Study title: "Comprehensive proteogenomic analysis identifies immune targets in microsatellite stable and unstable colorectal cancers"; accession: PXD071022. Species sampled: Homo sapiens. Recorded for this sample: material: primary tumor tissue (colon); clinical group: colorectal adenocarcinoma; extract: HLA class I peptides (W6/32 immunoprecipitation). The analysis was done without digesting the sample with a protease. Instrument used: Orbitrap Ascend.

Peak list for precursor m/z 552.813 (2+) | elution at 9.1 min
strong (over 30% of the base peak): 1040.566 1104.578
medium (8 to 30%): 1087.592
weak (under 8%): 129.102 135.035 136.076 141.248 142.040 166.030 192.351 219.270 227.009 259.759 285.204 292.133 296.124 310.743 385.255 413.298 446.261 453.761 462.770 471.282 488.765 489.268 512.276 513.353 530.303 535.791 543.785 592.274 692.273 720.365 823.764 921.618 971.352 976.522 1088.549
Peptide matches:
* KKQKPAQNY (90%)
Mods: none
Elemental formula: C49H81N15O14
Monoisotopic mass: 1103.6087 Da
Intensity explained: 11%
Backbone bonds with an ion: 4 of 8
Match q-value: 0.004
Protein match: DnaJ homolog subfamily C member 21 (DNAJC21, Q5F1R6)
Protein positions: 389-397
Taxon: Homo sapiens
Order not fixed by the main ion series: K2-Q3, P5-Q7, N8-Y9
Marked peaks:
imm(Y) 136.08
y2 296.12
b3 385.26
b8-NH3++ 453.76
y8++ 488.77
b4 513.35
y5 592.27
y6 720.37
y8 976.52